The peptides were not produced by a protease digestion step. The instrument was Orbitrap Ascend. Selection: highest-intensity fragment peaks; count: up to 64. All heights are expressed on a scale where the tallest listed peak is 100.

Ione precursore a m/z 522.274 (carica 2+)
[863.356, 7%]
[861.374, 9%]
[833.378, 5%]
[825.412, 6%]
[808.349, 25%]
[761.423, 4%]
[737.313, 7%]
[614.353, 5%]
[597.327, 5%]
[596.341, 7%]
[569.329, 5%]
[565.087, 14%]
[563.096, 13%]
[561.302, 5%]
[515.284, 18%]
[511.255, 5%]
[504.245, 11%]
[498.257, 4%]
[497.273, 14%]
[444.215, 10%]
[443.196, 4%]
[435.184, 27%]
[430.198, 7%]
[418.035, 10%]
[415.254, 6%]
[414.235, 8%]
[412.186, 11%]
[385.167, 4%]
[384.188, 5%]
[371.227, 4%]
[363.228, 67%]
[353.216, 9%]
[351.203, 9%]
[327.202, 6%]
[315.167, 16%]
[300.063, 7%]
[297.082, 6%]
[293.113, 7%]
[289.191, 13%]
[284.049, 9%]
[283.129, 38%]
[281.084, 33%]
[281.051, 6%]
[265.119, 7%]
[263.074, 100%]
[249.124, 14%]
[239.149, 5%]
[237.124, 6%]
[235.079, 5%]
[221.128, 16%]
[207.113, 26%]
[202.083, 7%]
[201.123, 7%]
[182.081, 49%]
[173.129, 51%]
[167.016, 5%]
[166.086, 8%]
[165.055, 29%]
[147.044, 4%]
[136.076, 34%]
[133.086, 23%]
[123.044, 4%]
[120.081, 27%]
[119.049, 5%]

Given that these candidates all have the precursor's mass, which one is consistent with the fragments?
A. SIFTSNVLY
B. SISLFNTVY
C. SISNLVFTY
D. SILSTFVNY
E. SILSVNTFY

Best fit: C
b and y ions matched: 2 for A, 2 for B, 7 for C, 2 for D and 4 for E.

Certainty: 99%
Peak identities:
  173.129 a2+
  182.081 y1+
  283.129 y2+
  136.076 imm Y
  120.081 imm F
  515.284 b5+
  315.167 int. ISN
  497.273 b5-H2O+
  412.186 y3-H2O+
  414.235 int. SNLV
  201.123 b2+
  430.198 y3+
  596.341 b6-H2O+
  265.119 y2-H2O+
  825.412 y7-H2O+
  327.202 int. NLV
  384.188 b4-H2O+
  511.255 y4-H2O+
  614.353 b6+
  597.327 b6-NH3+
  761.423 b7+
  498.257 b5-NH3+